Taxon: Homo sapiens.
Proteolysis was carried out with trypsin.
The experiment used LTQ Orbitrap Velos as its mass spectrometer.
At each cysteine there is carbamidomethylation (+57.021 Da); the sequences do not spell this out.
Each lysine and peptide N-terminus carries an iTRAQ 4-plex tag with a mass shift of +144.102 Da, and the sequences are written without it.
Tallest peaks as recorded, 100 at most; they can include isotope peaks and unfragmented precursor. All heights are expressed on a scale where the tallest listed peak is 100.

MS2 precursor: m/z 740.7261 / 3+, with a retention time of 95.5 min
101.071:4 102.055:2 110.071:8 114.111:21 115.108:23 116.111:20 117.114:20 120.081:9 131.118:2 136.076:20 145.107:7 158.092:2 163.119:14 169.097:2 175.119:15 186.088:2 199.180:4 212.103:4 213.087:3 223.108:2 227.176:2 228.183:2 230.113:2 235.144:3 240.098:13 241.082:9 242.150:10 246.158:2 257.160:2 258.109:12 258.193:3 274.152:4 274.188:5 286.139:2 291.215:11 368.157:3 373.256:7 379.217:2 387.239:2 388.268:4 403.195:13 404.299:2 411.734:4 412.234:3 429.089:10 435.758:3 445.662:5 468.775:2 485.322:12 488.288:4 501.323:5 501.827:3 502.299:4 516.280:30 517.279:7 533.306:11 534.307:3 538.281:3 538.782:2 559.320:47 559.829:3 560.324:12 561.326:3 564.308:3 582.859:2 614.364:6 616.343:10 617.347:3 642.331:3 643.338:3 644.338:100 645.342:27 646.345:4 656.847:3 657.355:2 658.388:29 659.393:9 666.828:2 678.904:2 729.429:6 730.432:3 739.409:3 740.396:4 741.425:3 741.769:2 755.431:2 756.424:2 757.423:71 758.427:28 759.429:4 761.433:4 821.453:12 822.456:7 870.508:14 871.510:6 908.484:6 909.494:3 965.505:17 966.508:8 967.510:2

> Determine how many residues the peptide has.
Number of residues: 18.

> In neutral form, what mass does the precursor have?
M = (m/z − 1.00728) × 3 = 2219.156 Da.

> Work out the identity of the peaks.
ion	m/z
y1	175.119
y2	274.188
y3	373.256
y4	502.299
y5	559.320
y6	658.388
y7	821.453
y8	908.484
y9	965.505
b1	274.152
b2	403.195
b3	516.280
b4	644.338
b5	757.423
b6	870.508
y1-NH3	158.092
y2-NH3	257.160
y10-H2O²⁺	538.281
y12-H2O²⁺	666.828
a1	246.158
a3	488.288
a4	616.343
a5	729.429
int(QG)	186.088
int(LL-CO)	199.180
int(LL)	227.176
int(QE-CO)	230.113
int(QE-H2O)	240.098
int(LQ)	242.150
int(QE)	258.109
int(VGE)	286.139
Q immonium	101.071
E immonium	102.055
Y immonium	136.076
tag reporter	114.111
tag reporter	115.108
tag reporter	116.111
tag reporter	117.114
b3 M+1	517.279
y10-H2O²⁺ M+1	538.782
y5 M+1	560.324
y5 M+2	561.326
a4 M+1	617.347
b4 M+1	645.342
b4 M+2	646.345
y6 M+1	659.393
a5 M+1	730.432
b5 M+1	758.427
b5 M+2	759.429
y7 M+1	822.456
b6 M+1	871.510
y8 M+1	909.494
y9 M+1	966.508
y9 M+2	967.510

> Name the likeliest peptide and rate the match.
1. EELQLLQEQGSYVGEVVR, 99%